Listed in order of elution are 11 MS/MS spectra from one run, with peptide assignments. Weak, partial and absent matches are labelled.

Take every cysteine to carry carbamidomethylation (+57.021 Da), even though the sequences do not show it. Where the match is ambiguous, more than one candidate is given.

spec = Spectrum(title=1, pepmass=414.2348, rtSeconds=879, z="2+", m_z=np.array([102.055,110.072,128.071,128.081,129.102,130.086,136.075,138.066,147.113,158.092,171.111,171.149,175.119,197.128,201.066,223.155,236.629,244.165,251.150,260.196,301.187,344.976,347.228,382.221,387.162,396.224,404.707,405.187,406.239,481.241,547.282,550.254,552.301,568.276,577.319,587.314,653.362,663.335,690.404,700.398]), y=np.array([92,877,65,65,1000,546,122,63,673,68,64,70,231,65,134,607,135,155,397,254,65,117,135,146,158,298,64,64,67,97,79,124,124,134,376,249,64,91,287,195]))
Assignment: HITESLK
Confidence in the match: 0.99
Calculated monoisotopic mass: 826.4549 Da; Cleavages seen: 5 of 6; Taxon: Marchantia polymorpha
Fragment assignments:
102.06 imm E
110.07 imm H
129.10 y1-H2O
130.09 y1-NH3
147.11 y1
223.16 a2
251.15 b2
260.20 y2
347.23 y3
481.24 b4
568.28 b5
577.32 y5
690.40 y6

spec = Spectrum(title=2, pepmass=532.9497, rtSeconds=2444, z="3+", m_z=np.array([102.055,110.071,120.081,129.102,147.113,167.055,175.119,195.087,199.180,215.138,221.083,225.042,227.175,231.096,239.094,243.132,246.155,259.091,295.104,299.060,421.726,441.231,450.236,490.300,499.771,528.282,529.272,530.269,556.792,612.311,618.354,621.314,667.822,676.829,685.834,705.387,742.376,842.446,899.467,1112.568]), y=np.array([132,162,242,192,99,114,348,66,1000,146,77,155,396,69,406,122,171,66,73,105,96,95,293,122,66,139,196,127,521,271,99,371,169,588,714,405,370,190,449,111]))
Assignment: ILEEGGVGHSQTTIR
Confidence in the match: 0.99
Calculated monoisotopic mass: 1595.8267 Da; Cleavages seen: 12 of 14; Taxon: Marchantia polymorpha
Fragment assignments:
102.06 imm E
110.07 imm H
175.12 y1
195.09 internal GH
199.18 a2
215.14 internal TI
227.18 b2
231.10 internal EE-CO
243.13 internal LE
259.09 internal EE
421.73 y7++
441.23 y8-H2O++
450.24 y8++
490.30 y4
499.77 y9++
528.28 y10++
556.79 y11++
612.31 y12-H2O++
618.35 y5
621.31 y12++
676.83 y13-H2O++
685.83 y13++
705.39 y6
742.38 y14++
842.45 y7
899.47 y8
1112.57 y11

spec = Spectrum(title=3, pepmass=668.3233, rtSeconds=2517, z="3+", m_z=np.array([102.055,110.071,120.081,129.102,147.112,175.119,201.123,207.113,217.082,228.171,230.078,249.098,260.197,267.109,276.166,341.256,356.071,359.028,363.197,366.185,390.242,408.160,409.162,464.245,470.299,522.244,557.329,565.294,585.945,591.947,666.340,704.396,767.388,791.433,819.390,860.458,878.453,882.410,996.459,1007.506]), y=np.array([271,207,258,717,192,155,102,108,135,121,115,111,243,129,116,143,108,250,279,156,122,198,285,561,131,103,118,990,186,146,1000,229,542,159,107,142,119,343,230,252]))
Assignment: KVLESFSSENDTTTTSTR
Confidence in the match: 0.99
Calculated monoisotopic mass: 2001.9491 Da; Cleavages seen: 16 of 17; Taxon: Marchantia polymorpha
Fragment assignments:
102.06 imm E
120.08 imm F
175.12 y1
217.08 internal ES
228.17 b2
230.08 internal ND
276.17 y2
341.26 b3
363.20 y3
464.25 y4
470.30 b4
557.33 b5
565.29 y5
666.34 y6
704.40 b6
767.39 y7
791.43 b7
860.46 b8-H2O
878.45 b8
882.41 y8
996.46 y9
1007.51 b9

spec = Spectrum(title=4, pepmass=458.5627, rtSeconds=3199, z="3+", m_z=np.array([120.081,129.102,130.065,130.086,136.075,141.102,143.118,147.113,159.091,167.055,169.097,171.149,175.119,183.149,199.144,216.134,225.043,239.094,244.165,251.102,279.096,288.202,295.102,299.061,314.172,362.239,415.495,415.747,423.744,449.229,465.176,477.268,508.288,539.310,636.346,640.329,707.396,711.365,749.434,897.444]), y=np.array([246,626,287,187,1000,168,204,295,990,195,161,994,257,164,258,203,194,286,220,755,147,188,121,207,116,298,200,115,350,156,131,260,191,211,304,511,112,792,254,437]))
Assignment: VVDYWAYDSKK
Confidence in the match: 0.99
Calculated monoisotopic mass: 1372.6663 Da; Cleavages seen: 8 of 10
Fragment assignments:
129.10 y1-H2O
130.09 y1-NH3
136.08 imm Y
147.11 y1
159.09 imm W
171.15 a2
199.14 b2
216.13 internal SK
251.10 internal DY-CO
279.10 internal DY
314.17 b3
362.24 y3
449.23 y7++
465.18 internal DYW
477.27 y4
640.33 y5
711.37 y6
897.44 y7

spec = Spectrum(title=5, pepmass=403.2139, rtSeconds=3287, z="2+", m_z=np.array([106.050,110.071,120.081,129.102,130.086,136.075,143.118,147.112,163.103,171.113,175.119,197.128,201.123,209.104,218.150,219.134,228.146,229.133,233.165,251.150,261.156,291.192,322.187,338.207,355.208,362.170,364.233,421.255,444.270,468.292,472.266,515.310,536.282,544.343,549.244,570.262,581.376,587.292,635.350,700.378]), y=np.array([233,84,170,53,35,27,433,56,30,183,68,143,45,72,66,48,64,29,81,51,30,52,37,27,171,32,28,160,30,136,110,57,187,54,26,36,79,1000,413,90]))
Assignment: KNCAIIS
Confidence in the match: 0.60
Fragment assignments:
106.05 y1
201.12 y2-H2O
219.13 y2
570.26 b5-NH3
587.29 b5
700.38 b6

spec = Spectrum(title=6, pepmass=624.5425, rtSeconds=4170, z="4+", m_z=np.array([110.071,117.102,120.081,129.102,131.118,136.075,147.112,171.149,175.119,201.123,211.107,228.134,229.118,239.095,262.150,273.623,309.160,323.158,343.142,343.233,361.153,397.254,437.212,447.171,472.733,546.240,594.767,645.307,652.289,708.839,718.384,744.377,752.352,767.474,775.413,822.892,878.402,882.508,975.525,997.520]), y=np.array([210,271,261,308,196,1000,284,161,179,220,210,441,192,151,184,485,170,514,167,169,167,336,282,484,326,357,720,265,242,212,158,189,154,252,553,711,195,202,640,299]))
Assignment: HGDHVVVEAEDYM[Oxidation]DDGSIIHLK
Confidence in the match: 0.99
Calculated monoisotopic mass: 2494.1435 Da; Cleavages seen: 12 of 21; Taxon: Marchantia polymorpha
Fragment assignments:
110.07 imm H
129.10 y1-H2O
136.08 imm Y
147.11 y1
201.12 internal SI
211.11 internal VE-H2O
229.12 internal VE
273.62 b5++
323.16 b6++
397.25 y3
437.21 b8++
447.17 b4
472.73 b9++
546.24 b5
594.77 b11++
645.31 b6
744.38 b7
767.47 y7
882.51 y8
997.52 y9

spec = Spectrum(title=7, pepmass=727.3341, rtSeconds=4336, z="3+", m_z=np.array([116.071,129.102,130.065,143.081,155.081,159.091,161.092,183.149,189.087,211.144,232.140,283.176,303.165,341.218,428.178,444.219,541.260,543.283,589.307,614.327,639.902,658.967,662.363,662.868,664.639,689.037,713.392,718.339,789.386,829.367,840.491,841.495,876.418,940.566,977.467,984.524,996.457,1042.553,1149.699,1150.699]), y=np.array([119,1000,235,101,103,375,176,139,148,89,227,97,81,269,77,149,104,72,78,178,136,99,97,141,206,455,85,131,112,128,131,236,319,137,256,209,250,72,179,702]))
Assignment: STPGSGELSSNWTSAESHFAK
Confidence in the match: 0.90
Calculated monoisotopic mass: 2178.9818 Da; Cleavages seen: 5 of 20; Taxon: Marchantia polymorpha
Fragment assignments:
129.10 y1-H2O
159.09 imm W
161.09 a2
189.09 b2
428.18 internal PGSGE
541.26 internal PGSGEL
589.31 y5
664.64 y19+++
789.39 y7
876.42 y8
977.47 y9
996.46 y19++

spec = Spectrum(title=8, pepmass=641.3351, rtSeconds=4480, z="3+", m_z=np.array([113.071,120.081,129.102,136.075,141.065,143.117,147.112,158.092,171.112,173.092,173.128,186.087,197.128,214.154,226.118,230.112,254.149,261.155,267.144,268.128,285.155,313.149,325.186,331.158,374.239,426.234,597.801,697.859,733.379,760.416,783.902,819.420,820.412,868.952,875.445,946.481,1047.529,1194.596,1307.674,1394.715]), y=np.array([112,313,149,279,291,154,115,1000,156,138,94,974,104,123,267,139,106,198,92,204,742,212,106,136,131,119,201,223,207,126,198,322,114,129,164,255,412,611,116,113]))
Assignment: NAVATASIFTADEKELGGK
Confidence in the match: 0.99
Calculated monoisotopic mass: 1920.9793 Da; Cleavages seen: 12 of 18; Taxon: Marchantia polymorpha
Fragment assignments:
120.08 imm F
129.10 y1-H2O
143.12 internal AV-CO
147.11 y1
158.09 a2
171.11 internal AV
173.09 internal AT
186.09 b2
261.16 y3
267.14 b3-H2O
268.13 b3-NH3
285.16 b3
331.16 internal ATAS
374.24 y4
597.80 y11++
697.86 y13++
733.38 y14++
760.42 y7
783.90 y15++
819.42 y16++
868.95 y17++
946.48 y9
1194.60 y11
1307.67 y12
1394.72 y13

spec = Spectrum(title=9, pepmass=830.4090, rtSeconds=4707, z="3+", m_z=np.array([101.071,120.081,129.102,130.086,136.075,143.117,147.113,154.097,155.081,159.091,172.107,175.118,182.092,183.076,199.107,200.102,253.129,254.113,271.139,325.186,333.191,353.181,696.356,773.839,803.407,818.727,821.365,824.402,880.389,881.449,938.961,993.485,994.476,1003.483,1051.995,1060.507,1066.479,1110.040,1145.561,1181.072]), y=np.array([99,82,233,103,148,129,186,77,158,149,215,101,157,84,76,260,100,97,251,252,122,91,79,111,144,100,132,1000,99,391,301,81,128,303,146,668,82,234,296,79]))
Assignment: QAAVNEDGVVDRELLMQNSSWK
Confidence in the match: 0.99
Calculated monoisotopic mass: 2488.2016 Da; Cleavages seen: 13 of 21; Taxon: Marchantia polymorpha
Fragment assignments:
101.07 a1
129.10 y1-H2O
130.09 y1-NH3
147.11 y1
159.09 imm W
172.11 a2
182.09 b2-H2O
183.08 b2-NH3
200.10 b2
253.13 b3-H2O
254.11 b3-NH3
271.14 b3
333.19 y2
353.18 b4-NH3
696.36 y11++
803.41 y13++
824.40 p-H2O+++
880.39 y7
881.45 y15++
938.96 y16++
993.49 y8
994.48 y17-H2O++
1003.48 y17++
1052.00 y18-NH3++
1060.51 y18++
1110.04 y19++
1145.56 y20++
1181.07 y21++

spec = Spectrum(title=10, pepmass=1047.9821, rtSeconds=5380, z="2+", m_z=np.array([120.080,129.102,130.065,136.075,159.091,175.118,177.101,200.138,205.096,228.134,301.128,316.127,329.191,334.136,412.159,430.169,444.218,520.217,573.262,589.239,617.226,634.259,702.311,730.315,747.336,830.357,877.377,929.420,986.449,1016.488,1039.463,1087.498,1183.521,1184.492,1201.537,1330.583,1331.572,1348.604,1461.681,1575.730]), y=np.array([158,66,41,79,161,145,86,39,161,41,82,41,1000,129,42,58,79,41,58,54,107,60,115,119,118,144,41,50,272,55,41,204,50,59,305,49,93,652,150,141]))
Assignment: GFEWNIFNTGVQEEDPGR
Confidence in the match: 0.99
Calculated monoisotopic mass: 2093.9443 Da; Cleavages seen: 15 of 17; Taxon: Marchantia polymorpha
Fragment assignments:
120.08 imm F
159.09 imm W
175.12 y1
177.10 a2
200.14 internal NI-CO
205.10 b2
228.13 internal NI
301.13 internal WN
316.13 b3-H2O
329.19 y3
334.14 b3
412.16 internal EWN-H2O
430.17 internal EWN
444.22 y4
520.22 b4
573.26 y5
617.23 b5-NH3
634.26 b5
702.31 y6
730.32 b6-NH3
747.34 b6
830.36 y7
877.38 b7-NH3
929.42 y8
986.45 y9
1039.46 p-NH3++
1087.50 y10
1183.52 y11-H2O
1201.54 y11
1330.58 y12-H2O
1331.57 y12-NH3
1348.60 y12
1461.68 y13
1575.73 y14

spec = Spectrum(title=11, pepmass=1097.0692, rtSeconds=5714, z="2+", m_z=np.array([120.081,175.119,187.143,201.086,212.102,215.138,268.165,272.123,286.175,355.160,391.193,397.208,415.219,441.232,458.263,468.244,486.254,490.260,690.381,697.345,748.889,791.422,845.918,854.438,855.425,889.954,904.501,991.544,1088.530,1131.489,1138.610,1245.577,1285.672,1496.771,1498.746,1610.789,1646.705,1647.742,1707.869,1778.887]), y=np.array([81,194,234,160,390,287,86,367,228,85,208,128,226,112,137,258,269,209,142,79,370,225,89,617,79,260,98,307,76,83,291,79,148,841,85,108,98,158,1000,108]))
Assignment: TLAEAPNPNFFSLTSIVTDR
Confidence in the match: 0.90
Calculated monoisotopic mass: 2192.1113 Da; Cleavages seen: 14 of 19
Fragment assignments:
120.08 imm F
175.12 y1
187.14 a2
201.09 internal AE
212.10 internal PN
215.14 b2
268.17 b3-H2O
272.12 internal AEA
286.18 b3
391.19 y3
397.21 b4-H2O
415.22 b4
458.26 a5
468.24 b5-H2O
486.25 b5
490.26 y4
690.38 y6
697.35 b7
748.89 y13++
791.42 y7
845.92 y15-NH3++
854.44 y15++
889.95 y16++
904.50 y8
991.54 y9
1138.61 y10
1285.67 y11
1496.77 y13
1707.87 y15
1778.89 y16

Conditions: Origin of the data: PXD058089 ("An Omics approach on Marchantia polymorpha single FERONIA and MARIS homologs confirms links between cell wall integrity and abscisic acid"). The origin of the sample is Marchantia polymorpha. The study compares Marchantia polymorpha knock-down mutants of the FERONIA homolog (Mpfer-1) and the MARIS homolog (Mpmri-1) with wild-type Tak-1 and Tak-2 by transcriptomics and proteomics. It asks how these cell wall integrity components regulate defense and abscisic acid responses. Experimental condition: run type: fraction series; material: thallus with rhizoids; pooled conditions: Tak-1, Tak-2, Mpfer-1, Mpmri-1; extract: strong cation exchange fractionation; fraction: SCX fraction 8. Enzyme: trypsin. Recorded with HCD fragmentation (instrument: Q Exactive Plus).